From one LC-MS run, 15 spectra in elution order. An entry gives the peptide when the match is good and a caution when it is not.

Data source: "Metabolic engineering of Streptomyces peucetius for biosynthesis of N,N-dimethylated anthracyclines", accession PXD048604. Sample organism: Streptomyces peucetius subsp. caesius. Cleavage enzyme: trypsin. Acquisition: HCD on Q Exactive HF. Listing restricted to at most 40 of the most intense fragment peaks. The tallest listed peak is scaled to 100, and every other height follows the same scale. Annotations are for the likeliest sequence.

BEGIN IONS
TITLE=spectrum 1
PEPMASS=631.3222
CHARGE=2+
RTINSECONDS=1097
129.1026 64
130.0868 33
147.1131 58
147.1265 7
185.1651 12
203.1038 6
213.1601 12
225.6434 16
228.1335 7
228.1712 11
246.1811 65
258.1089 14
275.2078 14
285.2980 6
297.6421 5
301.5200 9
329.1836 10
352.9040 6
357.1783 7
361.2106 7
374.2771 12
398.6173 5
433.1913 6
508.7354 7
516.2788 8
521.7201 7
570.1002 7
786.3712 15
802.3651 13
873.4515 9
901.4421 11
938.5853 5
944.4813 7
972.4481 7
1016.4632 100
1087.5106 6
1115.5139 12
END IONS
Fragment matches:
- 147.1131: y1
- 246.1811: y2
- 361.2106: y3
- 516.2788: y10++
- 802.3651: b8
- 901.4421: b9
- 1016.4632: b10
- 508.7354: b10++
- 1115.5139: b11
- 129.1026: y1-H2O
- 130.0868: y1-NH3
- 228.1712: y2-H2O
- 203.1038: a2
Matches:
* TEARGDTAVDVK | 0.90

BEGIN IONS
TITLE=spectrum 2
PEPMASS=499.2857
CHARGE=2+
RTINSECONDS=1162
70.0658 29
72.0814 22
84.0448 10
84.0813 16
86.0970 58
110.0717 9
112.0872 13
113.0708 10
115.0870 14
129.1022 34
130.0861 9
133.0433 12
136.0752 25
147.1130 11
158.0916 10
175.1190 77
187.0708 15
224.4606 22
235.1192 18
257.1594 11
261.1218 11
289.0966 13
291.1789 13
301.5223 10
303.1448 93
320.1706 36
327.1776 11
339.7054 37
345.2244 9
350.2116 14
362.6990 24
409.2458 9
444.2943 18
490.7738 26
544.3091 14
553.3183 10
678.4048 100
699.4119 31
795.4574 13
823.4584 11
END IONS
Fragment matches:
- 175.1190: y1
- 345.2244: y3
- 444.2943: y4
- 291.1789: y5++
- 678.4048: y6
- 339.7054: y6++
- 320.1706: b2
- 327.1776: b5++
- 362.6990: b6++
- 823.4584: b7
- 158.0916: y1-NH3
- 257.1594: y2-NH3
- 409.2458: y7-NH3++
- 303.1448: b2-NH3
- 795.4574: a7
- 490.7738: prec-NH3++
- 235.1192: internal-PH
- 70.0658: immonium P
- 72.0814: immonium V
- 110.0717: immonium H
- 112.0872: immonium R-NH3
- 136.0752: immonium Y
Matches:
* YRPHVAVR | 0.90

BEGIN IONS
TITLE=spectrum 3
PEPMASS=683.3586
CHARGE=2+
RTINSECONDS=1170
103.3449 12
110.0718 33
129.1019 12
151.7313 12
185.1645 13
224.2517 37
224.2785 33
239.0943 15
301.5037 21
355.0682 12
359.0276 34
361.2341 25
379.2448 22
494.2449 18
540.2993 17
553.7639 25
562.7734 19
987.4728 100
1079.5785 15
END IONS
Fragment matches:
- 987.4728: y9
- 494.2449: y9++
- 562.7734: y10++
- 379.2448: b3
- 553.7639: y10-H2O++
- 361.2341: b3-H2O
- 110.0718: immonium H
Matches:
* KLHPEVAESEAR | 0.60
* something unlisted | 0.40

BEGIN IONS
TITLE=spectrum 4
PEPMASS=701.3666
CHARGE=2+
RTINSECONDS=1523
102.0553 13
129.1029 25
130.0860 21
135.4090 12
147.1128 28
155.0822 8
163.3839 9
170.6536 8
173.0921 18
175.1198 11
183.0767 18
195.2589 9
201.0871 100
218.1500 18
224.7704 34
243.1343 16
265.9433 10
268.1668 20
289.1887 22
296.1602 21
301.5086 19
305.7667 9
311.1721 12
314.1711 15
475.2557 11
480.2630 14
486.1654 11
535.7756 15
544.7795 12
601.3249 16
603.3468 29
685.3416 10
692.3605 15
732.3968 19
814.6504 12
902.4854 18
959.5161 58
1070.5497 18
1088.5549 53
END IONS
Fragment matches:
- 147.1128: y1
- 218.1500: y2
- 289.1887: y3
- 475.2557: y5
- 603.3468: y6
- 732.3968: y7
- 902.4854: y9
- 959.5161: y10
- 480.2630: y10++
- 1088.5549: y11
- 544.7795: y11++
- 601.3249: y12++
- 201.0871: b2
- 314.1711: b3
- 129.1029: y1-H2O
- 130.0860: y1-NH3
- 1070.5497: y11-H2O
- 535.7756: y11-H2O++
- 183.0767: b2-H2O
- 296.1602: b3-H2O
- 102.0553: a1
- 173.0921: a2
- 692.3605: prec-H2O++
- 243.1343: internal-IE
Matches:
* EAIEGGIEKADAAK | 0.99

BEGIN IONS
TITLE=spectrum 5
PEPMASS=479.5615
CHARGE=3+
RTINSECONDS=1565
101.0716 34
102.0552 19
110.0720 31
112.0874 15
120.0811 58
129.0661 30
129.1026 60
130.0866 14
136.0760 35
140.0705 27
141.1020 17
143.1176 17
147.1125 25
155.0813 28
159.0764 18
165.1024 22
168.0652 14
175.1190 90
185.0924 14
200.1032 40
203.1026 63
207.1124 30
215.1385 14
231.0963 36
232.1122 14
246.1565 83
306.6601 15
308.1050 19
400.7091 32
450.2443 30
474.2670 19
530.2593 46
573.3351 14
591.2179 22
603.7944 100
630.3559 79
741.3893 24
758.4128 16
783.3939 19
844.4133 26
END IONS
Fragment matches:
- 175.1190: y1
- 400.7091: y8++
- 450.2443: y9++
- 530.2593: y10++
- 603.7944: y11++
- 231.0963: b2
- 203.1026: a2
- 102.0552: immonium E
- 112.0874: immonium R-NH3
- 120.0811: immonium F
Matches:
* TEFC[Carbamidomethyl]VGGPGSNRR | 0.90

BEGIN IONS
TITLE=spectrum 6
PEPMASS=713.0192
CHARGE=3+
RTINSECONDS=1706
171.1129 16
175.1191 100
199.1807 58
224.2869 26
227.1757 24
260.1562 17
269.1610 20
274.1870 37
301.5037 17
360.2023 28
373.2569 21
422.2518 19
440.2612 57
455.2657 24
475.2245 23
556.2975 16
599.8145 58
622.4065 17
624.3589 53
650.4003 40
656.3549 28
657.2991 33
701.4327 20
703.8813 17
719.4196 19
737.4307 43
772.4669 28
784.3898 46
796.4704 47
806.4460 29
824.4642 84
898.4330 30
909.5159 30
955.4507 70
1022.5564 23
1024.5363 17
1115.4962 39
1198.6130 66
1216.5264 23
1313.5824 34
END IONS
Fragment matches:
- 175.1191: y1
- 274.1870: y2
- 373.2569: y3
- 624.3589: y6
- 784.3898: y7
- 898.4330: y8
- 955.4507: y9
- 1115.4962: y10
- 1216.5264: y11
- 1313.5824: y12
- 657.2991: y12++
- 440.2612: b4
- 269.1610: b5++
- 650.4003: b6
- 737.4307: b7
- 824.4642: b8
- 1022.5564: b10
- 422.2518: b4-H2O
- 260.1562: b5-H2O++
- 719.4196: b7-H2O
- 806.4460: b8-H2O
- 622.4065: a6
- 796.4704: a8
Matches:
* RVPSPLSSPTC[Carbamidomethyl]GNC[Carbamidomethyl]GGHVVR | 0.99

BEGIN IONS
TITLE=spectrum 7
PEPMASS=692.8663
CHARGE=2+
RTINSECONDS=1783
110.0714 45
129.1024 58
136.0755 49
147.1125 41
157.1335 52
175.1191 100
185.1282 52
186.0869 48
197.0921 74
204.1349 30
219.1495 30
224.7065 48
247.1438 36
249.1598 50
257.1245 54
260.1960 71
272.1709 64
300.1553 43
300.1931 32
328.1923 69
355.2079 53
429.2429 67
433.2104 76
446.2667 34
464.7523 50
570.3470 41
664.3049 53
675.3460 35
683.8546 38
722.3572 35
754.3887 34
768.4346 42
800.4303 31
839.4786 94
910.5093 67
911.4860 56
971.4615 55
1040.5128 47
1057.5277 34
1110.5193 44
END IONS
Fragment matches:
- 175.1191: y1
- 272.1709: y2
- 570.3470: y5
- 800.4303: y7
- 464.7523: y8++
- 1057.5277: y9
- 328.1923: b3
- 911.4860: y8-NH3
- 1040.5128: y9-NH3
- 197.0921: b2-H2O
- 300.1931: a3
- 683.8546: prec-H2O++
Matches:
* [Acetyl]-TAIEQTEAARPR | 0.99

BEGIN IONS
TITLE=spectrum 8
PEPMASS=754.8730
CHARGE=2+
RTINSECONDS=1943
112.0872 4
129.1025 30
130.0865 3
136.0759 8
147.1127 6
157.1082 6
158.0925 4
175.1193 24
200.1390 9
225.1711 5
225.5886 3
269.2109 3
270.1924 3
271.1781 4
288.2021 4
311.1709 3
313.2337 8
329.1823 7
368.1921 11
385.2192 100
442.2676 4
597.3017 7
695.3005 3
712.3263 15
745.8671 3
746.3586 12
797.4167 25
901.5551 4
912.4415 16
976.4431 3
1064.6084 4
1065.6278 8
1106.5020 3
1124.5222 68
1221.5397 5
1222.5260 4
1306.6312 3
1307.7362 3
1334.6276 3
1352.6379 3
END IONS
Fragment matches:
- 175.1193: y1
- 288.2021: y2
- 797.4167: y7
- 912.4415: y8
- 1124.5222: y10
- 1352.6379: y12
- 270.1924: b2
- 385.2192: b3
- 597.3017: b5
- 712.3263: b6
- 976.4431: b8
- 1221.5397: b11
- 1334.6276: b12
- 157.1082: y1-H2O
- 158.0925: y1-NH3
- 271.1781: y2-NH3
- 1106.5020: y10-H2O
- 1222.5260: y11-NH3
- 368.1921: b3-NH3
- 695.3005: b6-NH3
- 1306.6312: a12
- 745.8671: prec-H2O++
- 746.3586: prec-NH3++
- 112.0872: immonium R-NH3
- 136.0759: immonium Y
Matches:
* RLDPDDTYSSALR | 0.99

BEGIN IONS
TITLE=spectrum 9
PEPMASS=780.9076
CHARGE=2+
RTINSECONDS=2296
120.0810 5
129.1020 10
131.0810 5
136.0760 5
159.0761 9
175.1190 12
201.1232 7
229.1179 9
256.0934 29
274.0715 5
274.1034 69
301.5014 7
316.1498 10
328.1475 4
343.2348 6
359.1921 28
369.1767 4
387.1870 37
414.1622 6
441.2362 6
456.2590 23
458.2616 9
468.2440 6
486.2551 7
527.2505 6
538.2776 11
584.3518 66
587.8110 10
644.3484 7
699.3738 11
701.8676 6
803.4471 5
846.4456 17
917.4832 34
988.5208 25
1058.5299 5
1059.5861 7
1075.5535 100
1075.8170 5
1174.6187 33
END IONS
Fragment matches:
- 175.1190: y1
- 456.2590: y4
- 584.3518: y5
- 699.3738: y6
- 846.4456: y7
- 917.4832: y8
- 988.5208: y9
- 1075.5535: y10
- 538.2776: y10++
- 1174.6187: y11
- 587.8110: y11++
- 644.3484: y12++
- 701.8676: y13++
- 159.0761: b2
- 274.1034: b3
- 387.1870: b4
- 486.2551: b5
- 1058.5299: y10-NH3
- 256.0934: b3-H2O
- 369.1767: b4-H2O
- 468.2440: b5-H2O
- 131.0810: a2
- 359.1921: a4
- 458.2616: a5
- 201.1232: internal-DL-CO
- 229.1179: internal-DL
- 316.1498: internal-SDL
- 120.0810: immonium F
Matches:
* ASDLVSAAFDKPSPR | 0.99

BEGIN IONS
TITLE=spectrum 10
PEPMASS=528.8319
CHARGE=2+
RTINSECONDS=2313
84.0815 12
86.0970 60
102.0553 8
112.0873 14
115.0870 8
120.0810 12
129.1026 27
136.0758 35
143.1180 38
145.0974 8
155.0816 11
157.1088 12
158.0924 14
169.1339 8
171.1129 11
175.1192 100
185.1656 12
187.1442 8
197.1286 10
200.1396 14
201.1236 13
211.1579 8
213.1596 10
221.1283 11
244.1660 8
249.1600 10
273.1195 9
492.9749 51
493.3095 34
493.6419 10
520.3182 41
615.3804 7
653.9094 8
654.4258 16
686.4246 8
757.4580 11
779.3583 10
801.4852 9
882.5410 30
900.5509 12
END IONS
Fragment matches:
- 175.1192: y1
- 801.4852: y7
- 900.5509: y8
- 654.4258: b6
- 882.5410: b8
- 157.1088: y1-H2O
- 158.0924: y1-NH3
- 273.1195: y2-NH3
- 520.3182: prec-NH3++
- 86.0970: immonium L/I
- 112.0873: immonium R-NH3
Matches:
* RVVLSVLDR | 0.99

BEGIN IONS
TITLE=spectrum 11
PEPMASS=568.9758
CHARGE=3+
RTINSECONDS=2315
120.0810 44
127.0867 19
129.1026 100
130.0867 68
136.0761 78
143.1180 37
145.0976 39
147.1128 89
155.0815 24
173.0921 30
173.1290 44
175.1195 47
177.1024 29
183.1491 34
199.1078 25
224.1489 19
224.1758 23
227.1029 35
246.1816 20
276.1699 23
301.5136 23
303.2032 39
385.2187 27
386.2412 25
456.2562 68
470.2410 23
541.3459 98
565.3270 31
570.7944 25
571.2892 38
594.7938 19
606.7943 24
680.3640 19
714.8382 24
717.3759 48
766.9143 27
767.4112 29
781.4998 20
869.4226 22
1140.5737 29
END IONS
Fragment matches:
- 147.1128: y1
- 246.1816: y2
- 303.2032: y3
- 680.3640: y6
- 717.3759: y12++
- 766.9143: y13++
- 173.0921: b2
- 1140.5737: b10
- 570.7944: b10++
- 129.1026: y1-H2O
- 130.0867: y1-NH3
- 470.2410: y8-NH3++
- 155.0815: b2-H2O
- 145.0976: a2
- 136.0761: immonium Y
- 767.4112: y13++ iso1
Matches:
* ATVHRPSYLDYVGVK | 0.99

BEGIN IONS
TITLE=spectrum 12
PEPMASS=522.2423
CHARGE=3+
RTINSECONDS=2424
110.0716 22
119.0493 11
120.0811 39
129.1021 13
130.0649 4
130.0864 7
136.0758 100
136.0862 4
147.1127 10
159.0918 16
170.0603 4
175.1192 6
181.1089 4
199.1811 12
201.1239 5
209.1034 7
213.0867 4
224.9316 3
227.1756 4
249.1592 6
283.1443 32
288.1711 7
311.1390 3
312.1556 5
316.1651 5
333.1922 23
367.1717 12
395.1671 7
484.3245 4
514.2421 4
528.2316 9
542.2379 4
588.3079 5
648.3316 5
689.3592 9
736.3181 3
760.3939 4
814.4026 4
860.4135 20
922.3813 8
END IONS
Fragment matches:
- 147.1127: y1
- 333.1922: y2
- 648.3316: y5
- 860.4135: y7
- 311.1390: b2
- 129.1021: y1-H2O
- 130.0864: y1-NH3
- 316.1651: y2-NH3
- 283.1443: a2
- 181.1089: internal-AH-CO
- 201.1239: internal-VT
- 209.1034: internal-AH
- 213.0867: internal-PD
- 312.1556: internal-PDV
- 395.1671: internal-ADAH
- 528.2316: internal-PDVTD
- 110.0716: immonium H
- 120.0811: immonium F
- 136.0758: immonium Y
- 159.0918: immonium W
Matches:
* YFADAHPDVTDWK | 0.90

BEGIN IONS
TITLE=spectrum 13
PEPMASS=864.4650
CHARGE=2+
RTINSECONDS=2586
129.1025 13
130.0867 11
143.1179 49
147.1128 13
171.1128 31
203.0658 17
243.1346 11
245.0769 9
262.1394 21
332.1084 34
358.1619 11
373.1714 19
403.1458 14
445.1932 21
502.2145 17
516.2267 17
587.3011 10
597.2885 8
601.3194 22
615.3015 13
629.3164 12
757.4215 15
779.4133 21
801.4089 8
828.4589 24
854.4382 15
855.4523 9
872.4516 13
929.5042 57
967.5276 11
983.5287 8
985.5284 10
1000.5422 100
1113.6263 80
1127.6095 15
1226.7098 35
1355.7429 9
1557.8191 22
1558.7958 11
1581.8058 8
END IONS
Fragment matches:
- 147.1128: y1
- 262.1394: y2
- 601.3194: y5
- 757.4215: y6
- 828.4589: y7
- 929.5042: y8
- 1000.5422: y9
- 1113.6263: y10
- 1226.7098: y11
- 1355.7429: y12
- 1557.8191: y14
- 779.4133: y14++
- 171.1128: b2
- 373.1714: b4
- 502.2145: b5
- 615.3015: b6
- 1127.6095: b11
- 1581.8058: b15
- 129.1025: y1-H2O
- 130.0867: y1-NH3
- 597.2885: b6-H2O
- 143.1179: a2
- 587.3011: a6
- 855.4523: prec-H2O++
- 203.0658: internal-SD
- 243.1346: internal-EL
- 245.0769: internal-DE
- 332.1084: internal-SDE
- 358.1619: internal-DEL
- 445.1932: internal-SDEL
Matches:
* AVSDELLATARPIEDK | 0.99

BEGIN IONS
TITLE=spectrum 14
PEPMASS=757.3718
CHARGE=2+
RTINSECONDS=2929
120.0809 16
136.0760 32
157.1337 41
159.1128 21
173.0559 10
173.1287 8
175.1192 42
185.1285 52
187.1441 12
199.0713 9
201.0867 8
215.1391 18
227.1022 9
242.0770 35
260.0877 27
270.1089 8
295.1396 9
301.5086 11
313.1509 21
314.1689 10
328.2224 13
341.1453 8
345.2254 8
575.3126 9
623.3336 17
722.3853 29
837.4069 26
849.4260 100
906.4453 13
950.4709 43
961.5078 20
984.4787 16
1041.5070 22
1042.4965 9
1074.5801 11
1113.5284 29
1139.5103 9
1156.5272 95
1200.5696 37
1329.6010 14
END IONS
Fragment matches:
- 175.1192: y1
- 623.3336: y4
- 849.4260: y6
- 950.4709: y7
- 1113.5284: y8
- 1200.5696: y9
- 1329.6010: y10
- 185.1285: b2
- 314.1689: b3
- 157.1337: a2
- 201.0867: internal-AE
- 227.1022: internal-PE
- 136.0760: immonium Y
Matches:
* LAESYTPEYWVR | 0.99

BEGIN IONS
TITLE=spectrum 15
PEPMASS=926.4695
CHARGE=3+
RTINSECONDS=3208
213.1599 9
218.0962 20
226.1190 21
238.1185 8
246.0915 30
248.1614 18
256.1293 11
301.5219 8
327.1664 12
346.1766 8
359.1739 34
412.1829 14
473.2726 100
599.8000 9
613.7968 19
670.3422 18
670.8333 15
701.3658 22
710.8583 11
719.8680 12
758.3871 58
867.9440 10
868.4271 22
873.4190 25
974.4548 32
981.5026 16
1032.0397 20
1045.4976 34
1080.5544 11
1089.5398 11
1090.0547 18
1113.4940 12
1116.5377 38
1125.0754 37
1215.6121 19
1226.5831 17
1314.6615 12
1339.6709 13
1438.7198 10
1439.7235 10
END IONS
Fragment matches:
- 867.9440: y17++
- 1032.0397: y21++
- 1089.5398: y22++
- 1125.0754: y23++
- 1339.6709: y27++
- 1080.5544: y22-H2O++
- 1116.5377: y23-NH3++
- 412.1829: b4-H2O
Matches:
* VDNTVADGATVGEGASVGPFAYLRPGTR | 0.60
* something unlisted | 0.40